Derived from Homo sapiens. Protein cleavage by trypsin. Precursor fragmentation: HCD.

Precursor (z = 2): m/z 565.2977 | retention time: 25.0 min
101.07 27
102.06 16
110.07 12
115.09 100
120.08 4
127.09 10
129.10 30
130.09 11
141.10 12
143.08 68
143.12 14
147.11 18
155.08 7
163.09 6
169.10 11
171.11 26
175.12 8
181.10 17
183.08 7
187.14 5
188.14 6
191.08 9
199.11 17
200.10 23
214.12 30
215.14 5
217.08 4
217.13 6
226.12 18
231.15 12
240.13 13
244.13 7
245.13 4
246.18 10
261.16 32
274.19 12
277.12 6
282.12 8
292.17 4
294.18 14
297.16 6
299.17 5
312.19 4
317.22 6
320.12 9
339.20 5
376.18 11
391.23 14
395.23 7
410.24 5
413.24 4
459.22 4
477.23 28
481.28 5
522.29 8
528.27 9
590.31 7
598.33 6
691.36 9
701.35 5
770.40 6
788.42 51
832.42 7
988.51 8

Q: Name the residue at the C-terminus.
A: Lysine, K.

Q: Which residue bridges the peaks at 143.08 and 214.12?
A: Difference 71.04, in line with alanine (A) (residue mass 71.04).

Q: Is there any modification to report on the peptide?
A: Yep: carbamylation on the N-terminus.

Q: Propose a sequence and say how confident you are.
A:
#1 [Carbamyl]-VAQPTITDNK 99%

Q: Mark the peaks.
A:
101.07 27 Q immonium
102.06 16 ?
110.07 12 ?
115.09 100 a1
120.08 4 ?
127.09 10 ?
129.10 30 y1-H2O
130.09 11 y1-NH3
141.10 12 ?
143.08 68 b1
143.12 14 ?
147.11 18 y1
155.08 7 ?
163.09 6 ?
169.10 11 ?
171.11 26 internal PT-CO
175.12 8 ?
181.10 17 internal PT-H2O
183.08 7 ?
187.14 5 internal TI-CO
188.14 6 ?
191.08 9 ?
199.11 17 internal PT
200.10 23 internal AQ
214.12 30 b2
215.14 5 internal TI
217.08 4 internal TD
217.13 6 ?
226.12 18 internal QP
231.15 12 ?
240.13 13 ?
244.13 7 y2-NH3
245.13 4 ?
246.18 10 ?
261.16 32 y2
274.19 12 ?
277.12 6 ?
282.12 8 ?
292.17 4 ?
294.18 14 internal PTI-H2O
297.16 6 internal AQP
299.17 5 ?
312.19 4 internal PTI
317.22 6 ?
320.12 9 ?
339.20 5 ?
376.18 11 y3
391.23 14 ?
395.23 7 ?
410.24 5 ?
413.24 4 internal PTIT
459.22 4 y4-H2O
477.23 28 y4
481.28 5 ?
522.29 8 ?
528.27 9 internal PTITD
590.31 7 y5
598.33 6 ?
691.36 9 y6
701.35 5 ?
770.40 6 y7-H2O
788.42 51 y7
832.42 7 ?
988.51 8 ?

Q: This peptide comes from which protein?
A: Filamin-A (FLNA, P21333), residues 1815 to 1824.

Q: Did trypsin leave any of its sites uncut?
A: No missed cleavages.

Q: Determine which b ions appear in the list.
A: b1 and b2.